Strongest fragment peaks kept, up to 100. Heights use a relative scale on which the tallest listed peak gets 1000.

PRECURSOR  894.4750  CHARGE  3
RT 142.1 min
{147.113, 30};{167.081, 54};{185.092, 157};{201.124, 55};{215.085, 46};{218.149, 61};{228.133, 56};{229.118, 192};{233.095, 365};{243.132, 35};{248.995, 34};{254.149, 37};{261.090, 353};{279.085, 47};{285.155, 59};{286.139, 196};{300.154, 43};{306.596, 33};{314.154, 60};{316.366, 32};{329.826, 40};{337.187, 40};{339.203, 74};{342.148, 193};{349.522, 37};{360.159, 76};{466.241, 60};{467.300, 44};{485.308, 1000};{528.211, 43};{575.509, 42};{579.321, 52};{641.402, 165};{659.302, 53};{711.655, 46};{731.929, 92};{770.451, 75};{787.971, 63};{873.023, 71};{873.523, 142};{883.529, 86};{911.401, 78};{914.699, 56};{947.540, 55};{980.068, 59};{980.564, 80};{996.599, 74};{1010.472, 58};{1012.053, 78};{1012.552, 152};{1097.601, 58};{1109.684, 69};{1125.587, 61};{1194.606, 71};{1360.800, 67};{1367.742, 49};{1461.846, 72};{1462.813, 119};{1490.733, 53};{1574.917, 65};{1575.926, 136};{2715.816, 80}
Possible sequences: {"EMVEGIMM[Oxidation]GLLTGGHILLEGVPGLAK": "55%", "EMVEGIM[Oxidation]MGLLTGGHILLEGVPGLAK": "40%"}
These differ only in where the modification sits.
Ions assigned (best match): 485.31 = y5, 233.10 = a2, 261.09 = b2, 286.14 = internal VEG, 342.15 = b3-H2O, 229.12 = internal VE, 641.40 = y7, 1012.55 = y20++ isotope, 873.52 = y18++ isotope, 883.53 = y9, 1012.05 = y20++, 360.16 = b3, 770.45 = y8, 996.60 = y10, 339.20 = internal PGLA, 1461.85 = y15, 873.02 = y18++, 1109.68 = y11, 1360.80 = y14, 1574.92 = y16, 787.97 = y16++, 218.15 = y2, 201.12 = y2-NH3, 659.30 = b6, 279.09 = internal MM[Oxidation], 300.15 = internal EGI, 528.21 = b5-H2O, 254.15 = internal GVP, 243.13 = internal LE, 147.11 = y1

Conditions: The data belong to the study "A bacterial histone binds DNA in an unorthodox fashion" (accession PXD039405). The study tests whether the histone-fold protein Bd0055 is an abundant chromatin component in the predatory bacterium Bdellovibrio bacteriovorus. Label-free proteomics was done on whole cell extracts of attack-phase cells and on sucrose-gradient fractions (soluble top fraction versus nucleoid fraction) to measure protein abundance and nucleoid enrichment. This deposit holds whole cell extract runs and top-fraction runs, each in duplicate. Recorded for this sample: organism: Bdellovibrio bacteriovorus; material: cells; extract: whole cell extract; method: Q Exactive, HCD, 120 min gradient. The digest was prepared with trypsin. How were the ions fragmented? By HCD.